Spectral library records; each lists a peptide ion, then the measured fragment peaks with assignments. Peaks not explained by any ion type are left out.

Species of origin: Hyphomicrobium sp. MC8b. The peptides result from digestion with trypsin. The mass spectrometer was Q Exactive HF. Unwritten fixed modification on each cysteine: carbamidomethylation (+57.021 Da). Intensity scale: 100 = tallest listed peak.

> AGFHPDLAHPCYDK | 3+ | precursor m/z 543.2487
120.081 100 [imm. F]
129.066 19 [b2]
129.102 65 [y1-H2O]
130.086 58 [y1-NH3]
136.075 46 [imm. Y]
147.113 51 [y1]
244.129 11 [y2-H2O]
262.140 22 [y2]
326.172 12 [internal PDL]
385.200 42 [a4]
413.193 28 [b4]
421.155 19 [internal PCY]
425.203 33 [y3]
439.129 23 [internal CYD]
534.267 39 [internal PDLAH]
536.180 48 [internal PCYD]
585.232 37 [y4]
682.286 97 [y5]
710.356 11 [a7]
738.355 23 [b7]
809.389 31 [b8]
890.380 9 [y7]
1118.485 8 [y9]
Estimated probability: 99%

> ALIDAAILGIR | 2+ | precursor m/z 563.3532
86.097 100 [imm. L/I]
112.088 2 [imm. R-NH3]
143.118 5 [internal LG-CO]
157.133 66 [a2]
158.092 3 [y1-NH3]
171.113 2 [internal LG]
175.119 18 [y1]
185.128 32 [b2]
187.071 3 [internal DA]
199.180 4 [internal LI-CO]
201.124 4 [internal ID-CO]
227.176 1 [internal LI]
229.118 11 [internal ID]
256.166 4 [internal AAI]
258.108 11 [internal DAA]
271.177 1 [y2-NH3]
288.204 3 [y2]
298.213 3 [b3]
300.155 7 [internal IDA]
328.199 4 [y3-NH3]
345.225 12 [y3]
371.192 12 [internal IDAA]
413.237 2 [b4]
441.285 7 [y4-NH3]
458.309 14 [y4]
484.275 4 [b5]
571.391 13 [y5]
642.429 17 [y6]
713.466 38 [y7]
828.493 48 [y8]
941.578 33 [y9]
Estimated probability: 99%